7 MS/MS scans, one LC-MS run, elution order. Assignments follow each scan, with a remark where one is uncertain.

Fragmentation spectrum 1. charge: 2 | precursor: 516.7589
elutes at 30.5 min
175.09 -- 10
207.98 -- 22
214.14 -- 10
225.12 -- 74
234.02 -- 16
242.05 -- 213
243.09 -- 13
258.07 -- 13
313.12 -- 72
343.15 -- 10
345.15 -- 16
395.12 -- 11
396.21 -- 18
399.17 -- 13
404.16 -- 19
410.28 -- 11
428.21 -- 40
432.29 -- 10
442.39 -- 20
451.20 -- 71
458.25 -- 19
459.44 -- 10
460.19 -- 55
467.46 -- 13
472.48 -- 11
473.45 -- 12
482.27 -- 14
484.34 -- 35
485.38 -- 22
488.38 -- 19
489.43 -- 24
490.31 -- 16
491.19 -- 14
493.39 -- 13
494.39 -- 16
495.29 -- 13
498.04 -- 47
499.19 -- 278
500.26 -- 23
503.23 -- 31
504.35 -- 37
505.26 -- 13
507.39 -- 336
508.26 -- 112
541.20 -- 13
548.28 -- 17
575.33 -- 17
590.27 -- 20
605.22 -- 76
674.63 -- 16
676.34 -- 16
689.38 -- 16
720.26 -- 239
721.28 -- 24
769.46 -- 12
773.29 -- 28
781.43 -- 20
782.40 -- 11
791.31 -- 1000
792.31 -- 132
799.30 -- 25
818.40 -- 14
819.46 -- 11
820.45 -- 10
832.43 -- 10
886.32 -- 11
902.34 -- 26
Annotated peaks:
* 605.22 = y5
* 720.26 = y6 +N[+0.9840]
* 791.31 = y7 +A
* 460.19 = y8(2+) +Q
* 242.05 = b2 +LQ
* 313.12 = b3 +A
* 428.21 = b4 +N[+0.9840]
* 799.30 = b7 +GWQ
* 773.29 = y7-H2O
* 902.34 = y8-NH3
* 451.20 = y8-H2O(2+)
* 225.12 = b2-NH3
* 507.39 = p-H2O(2+)
* 721.28 = y6 M+1
* 792.31 = y7 M+1
Candidate peptides:
#1 LQAN[+0.9840]GWQSK (prob. 0.99)
Modified residues: deamidation on N4
Theoretical neutral mass: 1031.5036 Da
Cleavages seen: 5 of 8
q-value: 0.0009

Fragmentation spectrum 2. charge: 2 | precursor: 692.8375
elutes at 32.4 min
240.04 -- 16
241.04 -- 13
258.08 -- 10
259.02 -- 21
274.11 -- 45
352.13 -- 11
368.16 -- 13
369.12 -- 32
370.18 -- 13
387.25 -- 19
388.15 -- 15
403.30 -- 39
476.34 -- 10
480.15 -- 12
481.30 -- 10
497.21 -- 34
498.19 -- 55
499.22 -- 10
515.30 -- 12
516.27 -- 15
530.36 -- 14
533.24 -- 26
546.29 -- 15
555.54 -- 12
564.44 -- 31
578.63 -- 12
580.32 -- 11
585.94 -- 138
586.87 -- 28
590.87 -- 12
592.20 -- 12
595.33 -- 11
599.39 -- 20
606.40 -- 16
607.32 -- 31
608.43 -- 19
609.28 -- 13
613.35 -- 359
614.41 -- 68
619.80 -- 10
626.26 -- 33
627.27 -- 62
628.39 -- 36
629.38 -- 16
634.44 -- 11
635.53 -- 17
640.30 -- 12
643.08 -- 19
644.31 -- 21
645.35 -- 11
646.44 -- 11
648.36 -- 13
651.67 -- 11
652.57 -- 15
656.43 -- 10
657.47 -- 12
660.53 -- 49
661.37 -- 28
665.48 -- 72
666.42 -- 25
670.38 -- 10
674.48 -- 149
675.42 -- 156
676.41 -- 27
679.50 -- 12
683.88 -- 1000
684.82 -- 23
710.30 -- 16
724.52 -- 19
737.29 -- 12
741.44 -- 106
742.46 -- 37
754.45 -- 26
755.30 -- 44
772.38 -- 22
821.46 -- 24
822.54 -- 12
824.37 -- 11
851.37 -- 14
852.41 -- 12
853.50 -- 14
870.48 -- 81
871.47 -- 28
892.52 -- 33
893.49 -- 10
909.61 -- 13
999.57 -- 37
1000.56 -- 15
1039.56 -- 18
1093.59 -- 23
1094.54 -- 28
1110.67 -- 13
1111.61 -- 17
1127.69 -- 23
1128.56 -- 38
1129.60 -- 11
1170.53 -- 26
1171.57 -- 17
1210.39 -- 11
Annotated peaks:
* 274.11 = y2 +VR
* 403.30 = y3 +E
* 613.35 = y5 +PL
* 741.44 = y6 +Q
* 870.48 = y7 +E
* 999.57 = y8 +E
* 1127.69 = y9 +Q
* 564.44 = y9(2+)
* 644.31 = b5
* 772.38 = b6 +Q
* 369.12 = b3-NH3
* 497.21 = b4-H2O
* 498.19 = b4-NH3
* 626.26 = b5-H2O
* 627.27 = b5-NH3
* 754.45 = b6-H2O
* 755.30 = b6-NH3
* 1093.59 = b9-H2O
* 1094.54 = b9-NH3
* 683.88 = p-H2O(2+)
* 499.22 = b4-NH3 M+1
* 614.41 = y5 M+1
* 645.35 = b5 M+1
* 742.46 = y6 M+1
* 871.47 = y7 M+1
* 1000.56 = y8 M+1
Candidate peptides:
#1 Q[+0.9840]QQEEQPLEVR (prob. 0.60)
#2 QQ[+0.9840]QEEQPLEVR (prob. 0.35)
Positional isomers that this scan does not fully resolve.

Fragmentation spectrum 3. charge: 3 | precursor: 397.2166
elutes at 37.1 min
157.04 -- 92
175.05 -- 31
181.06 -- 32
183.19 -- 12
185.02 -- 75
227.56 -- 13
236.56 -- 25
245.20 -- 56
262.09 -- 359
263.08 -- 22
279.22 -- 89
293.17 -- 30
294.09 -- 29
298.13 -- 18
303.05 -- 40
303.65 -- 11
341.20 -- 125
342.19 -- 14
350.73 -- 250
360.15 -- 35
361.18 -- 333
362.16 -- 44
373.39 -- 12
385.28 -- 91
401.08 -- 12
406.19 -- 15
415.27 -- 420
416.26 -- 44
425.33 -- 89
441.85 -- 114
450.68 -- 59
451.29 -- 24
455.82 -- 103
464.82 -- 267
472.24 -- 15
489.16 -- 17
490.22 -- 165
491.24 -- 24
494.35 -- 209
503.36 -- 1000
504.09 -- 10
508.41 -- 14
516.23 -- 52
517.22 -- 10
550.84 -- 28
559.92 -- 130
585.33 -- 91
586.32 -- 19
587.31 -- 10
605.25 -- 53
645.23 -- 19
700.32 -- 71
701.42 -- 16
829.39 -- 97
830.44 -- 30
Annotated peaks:
* 175.05 = y1 +R
* 262.09 = y2 +S
* 361.18 = y3 +V
* 181.06 = y3(2+)
* 490.22 = y4 +Q[+0.9840]
* 605.25 = y5 +D
* 303.05 = y5(2+)
* 425.33 = y7(2+) +PF
* 503.36 = y8(2+) +R
* 559.92 = y9(2+) +L
* 185.02 = b2 +AL
* 341.20 = b3 +R
* 585.33 = b5 +PF
* 293.17 = b5(2+)
* 700.32 = b6 +D
* 350.73 = b6(2+)
* 829.39 = b7 +Q[+0.9840]
* 415.27 = b7(2+)
* 464.82 = b8(2+) +V
* 494.35 = y8-H2O(2+)
* 550.84 = y9-H2O(2+)
* 455.82 = b8-H2O(2+)
* 157.04 = y1-H2O or a2
* 362.16 = y3 M+1
* 491.24 = y4 M+1
* 586.32 = b5 M+1
* 701.42 = b6 M+1
* 830.44 = b7 M+1
Candidate peptides:
#1 ALRPFDQ[+0.9840]VSR (prob. 0.99)
Modified residues: deamidation on Q7
Theoretical neutral mass: 1188.6251 Da
Cleavages seen: 8 of 9
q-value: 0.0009

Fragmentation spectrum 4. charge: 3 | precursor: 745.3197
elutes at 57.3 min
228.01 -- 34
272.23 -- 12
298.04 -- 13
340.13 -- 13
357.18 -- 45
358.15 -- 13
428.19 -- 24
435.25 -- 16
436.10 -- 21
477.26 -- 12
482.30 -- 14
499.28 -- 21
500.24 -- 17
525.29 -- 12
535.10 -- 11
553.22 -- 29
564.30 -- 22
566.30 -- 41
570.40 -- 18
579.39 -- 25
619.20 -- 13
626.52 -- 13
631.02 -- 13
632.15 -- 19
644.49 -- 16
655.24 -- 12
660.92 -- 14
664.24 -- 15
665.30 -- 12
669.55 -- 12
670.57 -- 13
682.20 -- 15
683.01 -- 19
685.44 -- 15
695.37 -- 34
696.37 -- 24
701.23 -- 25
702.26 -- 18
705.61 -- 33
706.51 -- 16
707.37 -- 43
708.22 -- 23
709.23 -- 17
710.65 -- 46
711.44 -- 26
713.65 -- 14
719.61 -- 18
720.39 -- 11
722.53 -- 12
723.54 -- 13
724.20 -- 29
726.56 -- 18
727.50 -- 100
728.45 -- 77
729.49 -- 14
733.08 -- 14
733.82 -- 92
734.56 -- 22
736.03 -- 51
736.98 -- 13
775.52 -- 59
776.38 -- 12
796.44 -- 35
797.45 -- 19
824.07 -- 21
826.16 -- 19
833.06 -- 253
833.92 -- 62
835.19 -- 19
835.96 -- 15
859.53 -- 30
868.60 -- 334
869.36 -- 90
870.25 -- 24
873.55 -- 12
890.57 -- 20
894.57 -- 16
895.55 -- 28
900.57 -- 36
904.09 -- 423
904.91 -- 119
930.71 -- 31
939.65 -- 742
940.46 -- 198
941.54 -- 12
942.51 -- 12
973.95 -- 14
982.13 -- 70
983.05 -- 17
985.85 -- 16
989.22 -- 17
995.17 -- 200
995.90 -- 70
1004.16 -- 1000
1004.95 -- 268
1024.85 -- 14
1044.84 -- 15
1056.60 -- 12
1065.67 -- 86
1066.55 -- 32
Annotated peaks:
* 566.30 = y4
* 695.37 = y5 +E
* 796.44 = y6 +T
* 775.52 = y12(2+)
* 833.06 = y13(2+) +N[+0.9840]
* 868.60 = y14(2+) +A
* 904.09 = y15(2+) +A
* 939.65 = y16(2+) +A
* 1004.16 = y17(2+) +E
* 228.01 = b2 +NL
* 357.18 = b3 +E
* 428.19 = b4 +A
* 499.28 = b5 +A
* 900.57 = b16(2+)
* 982.13 = b17(2+) +Y
* 995.17 = y17-H2O(2+)
* 358.15 = b3 M+1
* 797.45 = y6 M+1
Candidate peptides:
#1 NLEAAAN[+0.9840]GEHDEWTEMYPR (prob. 0.90)
Modified residues: deamidation on N7
Theoretical neutral mass: 2232.9382 Da
Cleavages seen: 11 of 18
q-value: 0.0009

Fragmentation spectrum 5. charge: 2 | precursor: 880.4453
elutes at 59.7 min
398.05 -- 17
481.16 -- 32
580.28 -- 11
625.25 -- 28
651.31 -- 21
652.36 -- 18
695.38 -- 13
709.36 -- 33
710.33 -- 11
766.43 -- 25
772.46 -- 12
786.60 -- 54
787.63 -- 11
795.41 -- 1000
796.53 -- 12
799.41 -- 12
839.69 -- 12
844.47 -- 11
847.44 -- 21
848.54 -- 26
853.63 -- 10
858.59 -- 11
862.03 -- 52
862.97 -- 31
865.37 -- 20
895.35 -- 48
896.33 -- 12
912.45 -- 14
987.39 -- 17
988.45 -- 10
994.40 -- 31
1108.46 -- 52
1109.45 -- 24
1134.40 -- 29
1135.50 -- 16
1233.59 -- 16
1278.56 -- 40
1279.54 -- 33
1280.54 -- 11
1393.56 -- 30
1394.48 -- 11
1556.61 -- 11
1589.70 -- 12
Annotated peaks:
* 481.16 = y4
* 580.28 = y5 +V
* 651.31 = y6 +A
* 895.35 = y8 +ED
* 1108.46 = y10 +NV
* 1278.56 = y12 +GL
* 795.41 = y15(2+) +PVN[+0.9840]
* 865.37 = b9
* 1109.45 = b11 +ED
* 1279.54 = b13 +AV
* 847.44 = b9-H2O
* 896.33 = y8 M+1
* 1280.54 = b13 M+1
Candidate peptides:
#1 AVPVN[+0.9840]GLNVEDAVNYGK (prob. 0.95)
Modified residues: deamidation on N5
Theoretical neutral mass: 1758.8788 Da
Cleavages seen: 7 of 16
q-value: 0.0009

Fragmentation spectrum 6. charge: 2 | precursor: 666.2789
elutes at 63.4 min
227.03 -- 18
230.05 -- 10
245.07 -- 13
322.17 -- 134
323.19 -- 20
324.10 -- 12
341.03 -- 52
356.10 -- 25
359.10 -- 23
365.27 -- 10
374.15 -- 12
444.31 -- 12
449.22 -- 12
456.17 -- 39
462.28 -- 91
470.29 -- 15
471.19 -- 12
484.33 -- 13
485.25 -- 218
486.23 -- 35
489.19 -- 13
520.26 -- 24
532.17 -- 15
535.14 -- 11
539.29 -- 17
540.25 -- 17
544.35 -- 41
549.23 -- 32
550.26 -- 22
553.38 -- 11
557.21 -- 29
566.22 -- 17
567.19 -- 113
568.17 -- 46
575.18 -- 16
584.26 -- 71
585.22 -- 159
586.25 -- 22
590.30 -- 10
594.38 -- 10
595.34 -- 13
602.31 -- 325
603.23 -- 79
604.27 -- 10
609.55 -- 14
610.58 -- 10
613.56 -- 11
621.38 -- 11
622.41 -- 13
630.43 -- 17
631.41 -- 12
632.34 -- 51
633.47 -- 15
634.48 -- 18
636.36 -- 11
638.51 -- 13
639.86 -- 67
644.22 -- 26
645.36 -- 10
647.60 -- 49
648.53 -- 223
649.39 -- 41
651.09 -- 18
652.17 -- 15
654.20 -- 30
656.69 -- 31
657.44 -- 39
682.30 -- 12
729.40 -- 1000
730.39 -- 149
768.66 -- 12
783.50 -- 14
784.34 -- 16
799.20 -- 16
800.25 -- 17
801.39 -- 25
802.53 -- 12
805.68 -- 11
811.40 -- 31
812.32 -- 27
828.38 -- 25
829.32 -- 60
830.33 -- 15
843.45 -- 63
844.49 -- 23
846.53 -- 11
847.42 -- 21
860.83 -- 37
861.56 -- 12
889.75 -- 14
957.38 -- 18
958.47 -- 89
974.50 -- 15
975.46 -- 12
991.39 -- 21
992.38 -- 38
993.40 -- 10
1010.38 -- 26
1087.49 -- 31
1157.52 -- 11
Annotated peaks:
* 322.17 = y2 +FR
* 485.25 = y3 +Y
* 632.34 = y4 +F
* 729.40 = y5 +P
* 843.45 = y6 +N
* 958.47 = y7 +N[+0.9840]
* 1087.49 = y8 +E
* 544.35 = y8(2+)
* 603.23 = b5
* 847.42 = b7 +PF
* 1010.38 = b8 +Y
* 356.10 = b3-H2O
* 585.22 = b5-H2O
* 829.32 = b7-H2O
* 992.38 = b8-H2O
* 657.44 = p-H2O(2+)
* 486.23 = y3 M+1
* 604.27 = b5 M+1
* 633.47 = y4 M+1
* 730.39 = y5 M+1
* 844.49 = y6 M+1
Candidate peptides:
#1 EDEN[+0.9840]NPFYFR (prob. 0.85)
#2 EDENN[+0.9840]PFYFR (prob. 0.10)
Positional isomers that this scan does not fully resolve.
Modified residues: deamidation on N4
Theoretical neutral mass: 1330.5466 Da
Cleavages seen: 7 of 9
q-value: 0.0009

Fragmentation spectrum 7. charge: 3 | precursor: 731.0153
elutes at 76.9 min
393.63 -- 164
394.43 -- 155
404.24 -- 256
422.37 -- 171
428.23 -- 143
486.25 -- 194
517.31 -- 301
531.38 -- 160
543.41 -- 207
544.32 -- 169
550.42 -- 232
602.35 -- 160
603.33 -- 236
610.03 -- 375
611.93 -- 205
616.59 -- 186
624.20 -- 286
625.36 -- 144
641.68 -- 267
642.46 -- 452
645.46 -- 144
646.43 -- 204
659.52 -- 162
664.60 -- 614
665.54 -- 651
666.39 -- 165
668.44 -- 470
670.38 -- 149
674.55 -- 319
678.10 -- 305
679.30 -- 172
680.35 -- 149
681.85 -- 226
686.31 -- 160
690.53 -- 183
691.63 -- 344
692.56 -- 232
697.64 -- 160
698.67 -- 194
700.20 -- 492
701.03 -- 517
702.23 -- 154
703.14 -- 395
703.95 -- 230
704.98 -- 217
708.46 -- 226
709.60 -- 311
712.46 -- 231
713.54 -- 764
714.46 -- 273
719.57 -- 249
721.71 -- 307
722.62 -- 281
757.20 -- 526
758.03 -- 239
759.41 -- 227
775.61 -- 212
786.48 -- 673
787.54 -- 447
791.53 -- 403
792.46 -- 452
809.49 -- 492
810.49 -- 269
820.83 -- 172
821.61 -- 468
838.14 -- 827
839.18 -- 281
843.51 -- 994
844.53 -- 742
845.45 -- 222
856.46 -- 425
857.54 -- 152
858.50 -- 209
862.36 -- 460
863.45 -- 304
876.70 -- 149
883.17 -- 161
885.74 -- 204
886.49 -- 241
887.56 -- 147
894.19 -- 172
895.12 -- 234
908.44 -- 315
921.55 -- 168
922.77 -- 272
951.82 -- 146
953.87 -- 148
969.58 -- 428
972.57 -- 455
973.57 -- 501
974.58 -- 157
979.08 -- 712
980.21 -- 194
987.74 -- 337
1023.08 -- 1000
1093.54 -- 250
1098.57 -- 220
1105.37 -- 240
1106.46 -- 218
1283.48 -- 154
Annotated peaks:
* 404.24 = y4
* 517.31 = y5 +I
* 664.60 = y6 +F
* 792.46 = y7 +Q
* 921.55 = y8 +E
* 1093.54 = y10 +GD
* 611.93 = y11(2+) +E
* 668.44 = y12(2+) +L
* 775.61 = y14(2+) +DV
* 642.46 = b6
* 757.20 = b7 +D
* 856.46 = b8 +V
* 969.58 = b9 +L
* 1098.57 = b10 +E
* 700.20 = b13(2+) +GDE
* 838.14 = b15(2+) +QF
* 987.74 = b18(2+) +IDA
* 1023.08 = b19(2+) +A
* 646.43 = y6-H2O
* 758.03 = b7 M+1
* 857.54 = b8 M+1
Candidate peptides:
#1 LGEN[+0.9840]NIDVLEGDEQFIDAAK (prob. 0.60)
#2 LGENN[+0.9840]IDVLEGDEQFIDAAK (prob. 0.35)
Positional isomers that this scan does not fully resolve.

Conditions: Enzymatic digestion was performed using trypsin. For these measurements the instrument was LTQ Orbitrap Velos and fragmentation was done by CID. Fragment m/z values are accurate only to about 0.5.